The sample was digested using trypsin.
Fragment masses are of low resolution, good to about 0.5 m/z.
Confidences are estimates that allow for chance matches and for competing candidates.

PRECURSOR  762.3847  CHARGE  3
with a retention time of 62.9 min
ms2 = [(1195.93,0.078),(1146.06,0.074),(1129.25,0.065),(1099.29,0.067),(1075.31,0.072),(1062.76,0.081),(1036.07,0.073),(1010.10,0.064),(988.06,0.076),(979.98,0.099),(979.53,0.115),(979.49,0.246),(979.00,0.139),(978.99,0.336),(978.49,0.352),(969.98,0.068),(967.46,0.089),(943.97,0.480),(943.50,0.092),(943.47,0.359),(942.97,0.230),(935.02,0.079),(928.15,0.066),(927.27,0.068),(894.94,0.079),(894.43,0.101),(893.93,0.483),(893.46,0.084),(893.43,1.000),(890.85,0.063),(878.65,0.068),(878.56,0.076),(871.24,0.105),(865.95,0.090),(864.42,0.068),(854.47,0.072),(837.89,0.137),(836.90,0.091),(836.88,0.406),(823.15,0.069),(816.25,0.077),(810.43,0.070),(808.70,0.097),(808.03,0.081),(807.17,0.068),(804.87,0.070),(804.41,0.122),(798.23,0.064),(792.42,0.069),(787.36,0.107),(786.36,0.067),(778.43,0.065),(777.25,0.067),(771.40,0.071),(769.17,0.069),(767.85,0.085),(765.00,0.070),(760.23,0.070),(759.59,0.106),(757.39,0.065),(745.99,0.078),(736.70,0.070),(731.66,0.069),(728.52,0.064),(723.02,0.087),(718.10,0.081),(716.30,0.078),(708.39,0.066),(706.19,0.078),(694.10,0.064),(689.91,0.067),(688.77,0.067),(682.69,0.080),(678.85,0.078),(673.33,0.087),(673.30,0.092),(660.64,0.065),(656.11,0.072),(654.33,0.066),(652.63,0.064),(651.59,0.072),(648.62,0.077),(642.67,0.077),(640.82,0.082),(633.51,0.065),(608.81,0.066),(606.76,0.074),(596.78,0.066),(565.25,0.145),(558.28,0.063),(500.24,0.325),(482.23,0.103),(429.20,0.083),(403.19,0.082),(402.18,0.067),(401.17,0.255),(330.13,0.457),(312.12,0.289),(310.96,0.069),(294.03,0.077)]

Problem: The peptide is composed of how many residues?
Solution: Peptide length = 20 residues.

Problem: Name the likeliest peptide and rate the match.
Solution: DTLAVITDIIDHNWIFADGR
Posterior probability: 99%

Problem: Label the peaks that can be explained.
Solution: 312.12 = b3-H2O, 330.13 = b3, 401.17 = b4, 402.18 = b4 M+1, 482.23 = b5-H2O, 500.24 = b5, 565.25 = y5, 654.33 = b12 2+, 786.36 = y13 2+, 804.41 = b14 2+, 836.88 = y14 2+, 864.42 = y7, 893.43 = y15 2+, 943.47 = y16 2+, 978.49 = y8, 978.99 = y17 2+

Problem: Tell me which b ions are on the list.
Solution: b3, b4, b5, b12 and b14.

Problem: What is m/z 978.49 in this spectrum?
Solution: m/z 978.49: y8, the last 8 residues (NWIFADGR), charge 1+.